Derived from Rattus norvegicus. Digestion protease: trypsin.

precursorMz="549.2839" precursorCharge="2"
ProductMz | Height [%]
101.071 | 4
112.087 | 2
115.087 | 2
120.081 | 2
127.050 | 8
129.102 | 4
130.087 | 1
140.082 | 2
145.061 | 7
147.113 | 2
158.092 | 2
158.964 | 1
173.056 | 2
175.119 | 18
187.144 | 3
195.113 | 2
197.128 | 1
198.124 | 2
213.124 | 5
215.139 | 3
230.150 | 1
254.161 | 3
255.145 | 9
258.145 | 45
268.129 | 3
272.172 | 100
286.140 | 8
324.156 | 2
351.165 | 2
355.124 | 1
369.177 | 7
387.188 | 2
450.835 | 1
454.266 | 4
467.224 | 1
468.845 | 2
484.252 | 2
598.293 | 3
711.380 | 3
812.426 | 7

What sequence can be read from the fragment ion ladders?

Precursor m/z 549.2839 at 2+ works out to 1096.553 Da neutral mass.

The y-ion series, read from the C-terminus, with a start of 19.018 (water plus a proton):
y1 175.119: +156.101 = R
y2 272.172: +97.053 = P
y4 484.252: +212.080 = maybe D + P; order not shown
y5 598.293: +114.041 = N
y7 812.426: +214.133 = maybe L/I + T; order not shown
Last y ion to whole peptide (MH+): 285.13 = maybe E + R, or V + W; order not shown

Series: b; read from: N-terminus; start: a proton (1.007):
b1 173.056: +172.049 = D with the terminal +57.02
b2 286.140: +113.084 = L/I
b3 387.188: +101.048 = T

Across the two ladders, b 387.188 to the complement of y 598.293: 113.09 = L/I

Reading, N- to C-terminus: [+57.0215]-DLTLN<gap 212.080>PR (unresolved stretches are given as masses). Each L may be isoleucine.

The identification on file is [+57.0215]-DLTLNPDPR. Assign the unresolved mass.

212.080 Da is PD, whose residues add up to 212.080.
Its calculated mass is 1096.551 Da, and the precursor gives 1096.553.

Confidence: 85%
Assignments: 112.09 (imm(R-NH3)), 145.06 (a1), 158.09 (y1-NH3), 173.06 (b1), 175.12 (y1), 187.14 (int. LT-CO), 197.13 (int. LT-H2O), 215.14 (int. LT), 254.16 (y2-H2O), 255.15 (y2-NH3), 258.15 (a2), 268.13 (b2-H2O), 272.17 (y2), 286.14 (b2), 369.18 (b3-H2O), 387.19 (b3), 467.22 (y4-NH3), 484.25 (y4), 598.29 (y5), 812.43 (y7)